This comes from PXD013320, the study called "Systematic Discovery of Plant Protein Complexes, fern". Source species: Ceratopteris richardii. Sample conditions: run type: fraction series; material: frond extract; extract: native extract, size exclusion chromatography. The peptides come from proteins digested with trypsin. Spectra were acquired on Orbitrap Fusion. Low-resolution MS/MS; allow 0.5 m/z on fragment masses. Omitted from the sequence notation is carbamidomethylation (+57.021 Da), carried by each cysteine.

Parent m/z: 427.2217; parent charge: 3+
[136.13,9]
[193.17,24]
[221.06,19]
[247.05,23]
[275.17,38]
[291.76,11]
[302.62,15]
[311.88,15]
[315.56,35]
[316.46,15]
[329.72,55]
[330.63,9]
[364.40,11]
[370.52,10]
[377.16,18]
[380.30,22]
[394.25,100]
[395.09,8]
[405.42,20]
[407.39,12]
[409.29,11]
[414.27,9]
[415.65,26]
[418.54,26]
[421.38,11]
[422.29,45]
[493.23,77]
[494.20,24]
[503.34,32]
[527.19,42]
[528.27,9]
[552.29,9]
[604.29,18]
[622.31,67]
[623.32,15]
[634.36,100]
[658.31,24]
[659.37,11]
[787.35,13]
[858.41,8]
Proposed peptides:
1. YHILMEAFGAK (prob. 99%)
Modified residues: none | Calculated monoisotopic mass: 1278.6431 Da | Mass error: +0.1 ppm | Matched intensity: 64% | Order taken from the database: Y1-I3, G9-K11
Peak assignments:
[136.13,9] "immonium Y"
[193.17,24] "?"
[221.06,19] "?"
[247.05,23] "y5^2+"
[275.17,38] "y3"
[291.76,11] "?"
[302.62,15] "y6-H2O^2+"
[311.88,15] "y6^2+"
[315.56,35] "?"
[316.46,15] "?"
[329.72,55] "b5^2+"
[330.63,9] "?"
[364.40,11] "?"
[370.52,10] "?"
[377.16,18] "y7^2+"
[380.30,22] "?"
[394.25,100] "b6^2+"
[395.09,8] "?"
[405.42,20] "?"
[407.39,12] "?"
[409.29,11] "?"
[414.27,9] "b3"
[415.65,26] "?"
[418.54,26] "?"
[421.38,11] "?"
[422.29,45] "y4"
[493.23,77] "y5"
[494.20,24] "y5 isotope"
[503.34,32] "b8^2+"
[527.19,42] "b4"
[528.27,9] "b4 isotope"
[552.29,9] "?"
[604.29,18] "y6-H2O"
[622.31,67] "y6"
[623.32,15] "y6 isotope"
[634.36,100] "?"
[658.31,24] "b5"
[659.37,11] "b5 isotope"
[787.35,13] "b6"
[858.41,8] "b7"